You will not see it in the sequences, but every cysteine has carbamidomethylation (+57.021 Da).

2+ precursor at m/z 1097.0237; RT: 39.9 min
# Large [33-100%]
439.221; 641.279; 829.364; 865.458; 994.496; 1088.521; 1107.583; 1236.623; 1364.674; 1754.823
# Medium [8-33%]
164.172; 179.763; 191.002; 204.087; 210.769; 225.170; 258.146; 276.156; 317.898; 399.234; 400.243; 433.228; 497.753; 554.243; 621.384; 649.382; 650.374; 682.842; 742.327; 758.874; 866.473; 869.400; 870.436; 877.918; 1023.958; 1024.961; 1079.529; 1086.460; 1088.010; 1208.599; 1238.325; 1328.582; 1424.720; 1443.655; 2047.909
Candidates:
  RIEHITDEIEQSTSDYEK, probability 99%
Formula: C92H145N25O37 | Monoisotopic mass: 2192.0233 Da | Mass error: +4.3 ppm | Cleavages seen: 13 of 17 | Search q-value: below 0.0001 | Order taken from the database: R1-E3, H4-I5, T6-D7
Ions assigned: y2-H2O 258.15 | y2 276.16 | b3 399.23 | y3 439.22 | y4 554.24 | a5 621.38 | y5 641.28 | b5 649.38 | b11++ 682.84 | y6 742.33 | y7 829.36 | b7 865.46 | b15-NH3++ 869.40 | b15++ 877.92 | b8 994.50 | b17++ 1023.96 | y9 1086.46 | p-H2O++ 1088.01 | p-NH3++ 1088.52 | b9 1107.58 | b10 1236.62 | y11 1328.58 | b11 1364.67 | b15 1754.82

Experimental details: Proteins were digested with trypsin. The peptide ions were fragmented by HCD.